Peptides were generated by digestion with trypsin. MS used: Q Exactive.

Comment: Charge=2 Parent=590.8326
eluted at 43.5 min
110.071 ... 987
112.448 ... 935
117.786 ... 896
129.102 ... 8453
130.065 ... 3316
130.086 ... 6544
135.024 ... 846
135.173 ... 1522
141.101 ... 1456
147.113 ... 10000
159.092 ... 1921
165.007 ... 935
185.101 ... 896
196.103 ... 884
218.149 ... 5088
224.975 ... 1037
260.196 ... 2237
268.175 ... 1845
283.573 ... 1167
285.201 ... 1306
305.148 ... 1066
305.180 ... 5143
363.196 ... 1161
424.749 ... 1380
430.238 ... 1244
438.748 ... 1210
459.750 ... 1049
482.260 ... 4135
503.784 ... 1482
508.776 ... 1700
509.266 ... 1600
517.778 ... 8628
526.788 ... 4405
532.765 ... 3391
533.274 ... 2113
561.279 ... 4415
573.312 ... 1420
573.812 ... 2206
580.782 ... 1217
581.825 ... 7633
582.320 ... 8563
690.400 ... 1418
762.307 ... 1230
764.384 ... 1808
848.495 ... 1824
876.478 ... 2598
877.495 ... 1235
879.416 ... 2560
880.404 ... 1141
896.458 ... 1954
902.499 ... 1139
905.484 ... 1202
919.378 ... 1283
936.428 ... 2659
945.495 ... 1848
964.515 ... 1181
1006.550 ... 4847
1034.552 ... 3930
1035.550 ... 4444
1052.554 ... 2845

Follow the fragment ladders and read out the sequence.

The 2+ precursor at m/z 590.8326 corresponds to a neutral mass of 1179.651 Da.

y series | from C-terminus | start H2O + H+ (19.018):
y1 147.113: +128.095 = K
y2 218.149: +71.036 = A
y3 305.180: +87.031 = S
y 896.458: +591.278 = a gap, left open
y 1052.554: +156.096 = R
Gap from the last y ion to MH+: 128.10 = K

The b series is read from the N-terminus and starts from a proton (1.007):
b2 285.201: +284.194 = maybe K + R; order not shown
b 690.400: +405.199 = a gap, left open
b 876.478: +186.078 = W
b 1034.552: +158.074 = maybe A + S, or G + T; order not shown
From the last b ion up to MH+ less water: 128.10 = K

From these steps alone: KR[405.199 Da]WSAK.

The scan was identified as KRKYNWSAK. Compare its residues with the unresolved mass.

KYN weighs 405.201, for the gap of 405.199.
The whole peptide comes to 1179.651 Da, against 1179.651 measured.

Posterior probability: 0.99
Peak assignments:
* 129.10 = y1-H2O
* 130.09 = y1-NH3
* 147.11 = y1
* 159.09 = W immonium
* 218.15 = y2
* 268.18 = b2-NH3
* 285.20 = b2
* 305.18 = y3
* 430.24 = b6-NH3²⁺
* 438.75 = b6²⁺
* 482.26 = b7²⁺
* 508.78 = b8-H2O²⁺
* 509.27 = b8-NH3²⁺
* 517.78 = b8²⁺
* 526.79 = y8²⁺
* 581.83 = p-H2O²⁺
* 582.32 = p-NH3²⁺
* 690.40 = b5
* 876.48 = b6
* 896.46 = y7
* 945.50 = b7-H2O
* 1006.55 = a8
* 1034.55 = b8
* 1035.55 = y8-NH3
* 1052.55 = y8